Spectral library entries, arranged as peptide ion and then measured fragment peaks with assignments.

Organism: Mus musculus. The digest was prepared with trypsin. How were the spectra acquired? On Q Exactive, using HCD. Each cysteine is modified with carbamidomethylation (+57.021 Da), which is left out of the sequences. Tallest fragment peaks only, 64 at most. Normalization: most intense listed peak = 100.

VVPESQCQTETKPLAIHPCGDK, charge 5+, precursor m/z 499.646
130.086 10 y1-NH3
133.043 12 imm. C(cam)
147.112 14 y1
171.149 100 a2
178.064 7
183.149 8 internal PL-CO
198.087 6 internal SQ-H2O
199.108 34 internal PE-CO
199.144 40 b2
203.102 6
211.144 8 internal PL
216.098 7 internal SQ
227.103 39 internal PE
230.113 6 internal QT
230.150 12 internal TK
231.097 6 y4-H2O++
282.181 11 internal PLA
288.626 25 y5++
289.096 7 internal QC
296.123 10 internal PES-H2O
314.134 17 internal PES
319.161 6 y3
331.160 12
357.156 8 y6++
384.152 7
395.266 4 internal PLAI
407.163 4
416.169 6
424.183 10
430.139 10 internal PCGD
442.193 20 internal PESQ
446.240 8 y12+++
448.150 7
459.220 8
479.191 9 y4
483.250 8
522.937 24 y14+++
532.325 9 internal PLAIH
553.944 7
554.282 53 y10++
559.622 8
559.949 30
570.269 7
570.523 8
570.770 8
574.773 29
575.024 24
576.244 85 y5
602.227 7 internal PESQC
612.965 7
618.966 14 y16+++
619.315 16
619.635 9
655.982 9
668.857 12 y12++
691.335 6
713.306 16 y6
783.904 14 y14++
826.388 8 y7
897.425 15 y8
927.940 12 y16++
961.454 6
1010.516 6 y9
1107.558 24 y10
Estimated confidence: very strong